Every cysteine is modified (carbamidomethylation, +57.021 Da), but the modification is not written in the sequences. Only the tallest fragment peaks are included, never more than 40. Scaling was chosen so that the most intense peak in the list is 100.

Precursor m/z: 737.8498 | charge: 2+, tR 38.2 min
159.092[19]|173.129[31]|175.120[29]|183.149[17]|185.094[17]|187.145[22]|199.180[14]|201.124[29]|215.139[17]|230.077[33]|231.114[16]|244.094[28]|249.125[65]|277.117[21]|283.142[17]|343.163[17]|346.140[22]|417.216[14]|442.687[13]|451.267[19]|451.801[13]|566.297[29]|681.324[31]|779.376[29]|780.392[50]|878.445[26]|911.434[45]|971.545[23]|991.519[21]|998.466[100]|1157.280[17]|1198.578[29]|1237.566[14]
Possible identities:
#1 EFSLSMVDDLYR 0.99
Mods: none
Chemical formula: C65H99N15O22S
Theoretical neutral mass: 1473.6810 Da
Precursor error: +2.8 ppm
Explained intensity: 56%
Bond coverage: 8 of 11
Neutral mass: 1473.685 Da
Order taken from the database: E1-F2, S3-L4, L10-Y11
Ions assigned:
  998.466 y8
  249.125 a2
  780.392 y6
  911.434 y7
  681.324 y5
  173.129 int SL-CO
  175.120 y1
  201.124 int SL
  566.297 y4
  1198.578 y10
  346.140 b3-H2O
  277.117 b2
  451.267 y3

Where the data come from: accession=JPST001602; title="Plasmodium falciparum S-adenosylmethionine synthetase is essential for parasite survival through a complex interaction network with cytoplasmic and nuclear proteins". Experimental condition: organism: Plasmodium falciparum; strain: NF54; extract: streptavidin pull-down of biotinylated proteins; method: nanoLC-MS/MS Orbitrap Exploris 480 DDA positive mode. Enzyme: trypsin. The data were collected using HCD fragmentation.